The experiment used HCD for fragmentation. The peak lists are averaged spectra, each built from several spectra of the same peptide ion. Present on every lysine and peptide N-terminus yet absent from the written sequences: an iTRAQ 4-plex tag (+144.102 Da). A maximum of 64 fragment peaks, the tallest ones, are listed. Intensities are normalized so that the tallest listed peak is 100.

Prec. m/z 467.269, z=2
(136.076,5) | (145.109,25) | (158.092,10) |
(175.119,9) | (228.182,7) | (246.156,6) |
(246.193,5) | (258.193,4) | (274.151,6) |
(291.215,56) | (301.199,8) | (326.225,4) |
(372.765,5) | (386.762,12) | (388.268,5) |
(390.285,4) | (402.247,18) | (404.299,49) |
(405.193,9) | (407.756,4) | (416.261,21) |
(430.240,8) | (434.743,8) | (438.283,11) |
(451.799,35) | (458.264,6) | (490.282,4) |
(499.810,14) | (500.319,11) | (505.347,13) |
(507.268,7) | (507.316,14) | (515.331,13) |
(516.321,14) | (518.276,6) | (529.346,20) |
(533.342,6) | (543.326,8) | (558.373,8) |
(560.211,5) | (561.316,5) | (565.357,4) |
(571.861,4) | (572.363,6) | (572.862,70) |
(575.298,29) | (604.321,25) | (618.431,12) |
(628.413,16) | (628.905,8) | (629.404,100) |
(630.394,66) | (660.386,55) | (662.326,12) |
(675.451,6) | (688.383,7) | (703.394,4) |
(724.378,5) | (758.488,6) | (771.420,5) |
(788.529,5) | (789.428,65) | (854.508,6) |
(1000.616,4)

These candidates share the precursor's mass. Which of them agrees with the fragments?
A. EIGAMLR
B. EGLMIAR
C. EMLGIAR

C
Matched b and y ions stand at 4 for A, 7 for B and 10 for C.

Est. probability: 0.99
Assigned peaks: 145.109 is intact tag | 158.092 is y1-NH3 | 175.119 is y1 | 246.156 is y2 | 274.151 is b1 | 405.193 is b2 | 416.261 is y4 | 458.264 is precursor-H2O 2+ | 490.282 is a3 | 518.276 is b3 | 529.346 is y5 | 575.298 is b4 | 660.386 is y6 | 688.383 is b5